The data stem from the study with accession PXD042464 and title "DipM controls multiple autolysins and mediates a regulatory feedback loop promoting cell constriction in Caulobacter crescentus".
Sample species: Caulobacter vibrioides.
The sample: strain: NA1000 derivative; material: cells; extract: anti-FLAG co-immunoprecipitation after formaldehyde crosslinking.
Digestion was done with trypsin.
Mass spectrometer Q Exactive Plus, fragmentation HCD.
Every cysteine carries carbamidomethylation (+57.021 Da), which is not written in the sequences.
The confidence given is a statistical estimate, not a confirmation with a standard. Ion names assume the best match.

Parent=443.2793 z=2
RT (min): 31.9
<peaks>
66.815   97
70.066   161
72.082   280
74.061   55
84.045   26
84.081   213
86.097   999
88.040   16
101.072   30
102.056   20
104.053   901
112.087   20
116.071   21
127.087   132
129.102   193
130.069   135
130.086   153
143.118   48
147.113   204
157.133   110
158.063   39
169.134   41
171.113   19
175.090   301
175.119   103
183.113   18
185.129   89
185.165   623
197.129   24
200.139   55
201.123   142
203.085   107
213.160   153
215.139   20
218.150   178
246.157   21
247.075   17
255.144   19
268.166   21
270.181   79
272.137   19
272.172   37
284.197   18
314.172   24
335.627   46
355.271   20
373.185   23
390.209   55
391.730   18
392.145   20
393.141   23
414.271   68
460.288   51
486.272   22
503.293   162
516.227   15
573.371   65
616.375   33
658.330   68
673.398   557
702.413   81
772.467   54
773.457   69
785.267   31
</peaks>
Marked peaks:
  175.119 y1
  390.209 y3
  503.293 y4
  616.375 y5
  673.398 y6
  772.467 y7
  213.160 b2
  270.181 b3
  272.137 y2-NH3
  373.185 y3-NH3
  185.165 a2
  143.118 GI-CO internal
  171.113 GI internal
  197.129 LT-H2O internal
  215.139 LT internal
  284.197 GIL internal
  72.082 imm V
  74.061 imm T
  86.097 imm L/I
  112.087 imm R-NH3
Suggested sequence: LVGILTNR (prob. 99%)
PTMs: none; Chemical formula: C39H72N12O11; Calculated monoisotopic mass: 884.5444 Da; Cleavages seen: 6 of 7; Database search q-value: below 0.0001; From protein: Inosine-5'-monophosphate dehydrogenase (guaB, A0A0H3C768); Residues the ladder does not order: T6-N7